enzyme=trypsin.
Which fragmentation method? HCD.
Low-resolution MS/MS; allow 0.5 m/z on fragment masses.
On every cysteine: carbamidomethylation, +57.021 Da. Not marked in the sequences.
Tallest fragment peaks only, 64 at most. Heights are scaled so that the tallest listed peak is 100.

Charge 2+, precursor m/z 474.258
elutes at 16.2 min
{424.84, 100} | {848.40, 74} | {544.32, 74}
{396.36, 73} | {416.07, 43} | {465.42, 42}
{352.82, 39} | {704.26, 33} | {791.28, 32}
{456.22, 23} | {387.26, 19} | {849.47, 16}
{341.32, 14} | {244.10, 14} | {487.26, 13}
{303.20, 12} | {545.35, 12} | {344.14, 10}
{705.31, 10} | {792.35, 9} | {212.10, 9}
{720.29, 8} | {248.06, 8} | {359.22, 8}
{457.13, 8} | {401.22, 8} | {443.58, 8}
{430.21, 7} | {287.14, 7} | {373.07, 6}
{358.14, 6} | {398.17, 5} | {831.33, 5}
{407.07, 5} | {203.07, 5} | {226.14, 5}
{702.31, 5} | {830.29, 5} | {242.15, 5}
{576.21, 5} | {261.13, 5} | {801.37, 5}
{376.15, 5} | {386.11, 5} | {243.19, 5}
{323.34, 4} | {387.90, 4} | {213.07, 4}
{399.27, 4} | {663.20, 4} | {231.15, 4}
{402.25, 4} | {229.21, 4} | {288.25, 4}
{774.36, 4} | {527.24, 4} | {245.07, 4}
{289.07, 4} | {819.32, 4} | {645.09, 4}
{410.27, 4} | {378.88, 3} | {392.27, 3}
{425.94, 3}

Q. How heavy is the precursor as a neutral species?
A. Result 946.501 Da; calc: (m/z − 1.00728) × 2.

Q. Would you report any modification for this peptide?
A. No, none.

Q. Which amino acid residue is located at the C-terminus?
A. Lysine, K.

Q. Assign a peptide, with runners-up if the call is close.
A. VGSCGAIRK
Probability correct: 99%
Lower-ranked matches: -

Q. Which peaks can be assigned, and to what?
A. 424.84 -> y8++ | 848.40 -> y8 | 544.32 -> y5 | 396.36 -> y7++ | 465.42 -> precursor-H2O++ | 352.82 -> y6++ | 704.26 -> y6 | 791.28 -> y7 | 387.26 -> y7-H2O++ | 849.47 -> y8 iso1 | 244.10 -> b3 | 487.26 -> y4 | 303.20 -> y2 | 545.35 -> y5 iso1 | 705.31 -> y6 iso1 | 792.35 -> y7 iso1 | 831.33 -> y8-NH3 | 226.14 -> b3-H2O | 830.29 -> y8-H2O | 801.37 -> b8 | 376.15 -> a4 | 386.11 -> b4-H2O | 774.36 -> y7-NH3 | 527.24 -> y5-NH3

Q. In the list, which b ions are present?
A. b3 and b8.

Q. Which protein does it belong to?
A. Purine nucleoside phosphorylase DeoD-type (deoD, O34925), residues 88 to 96.

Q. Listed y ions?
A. y2, y4, y5, y6, y7 and y8.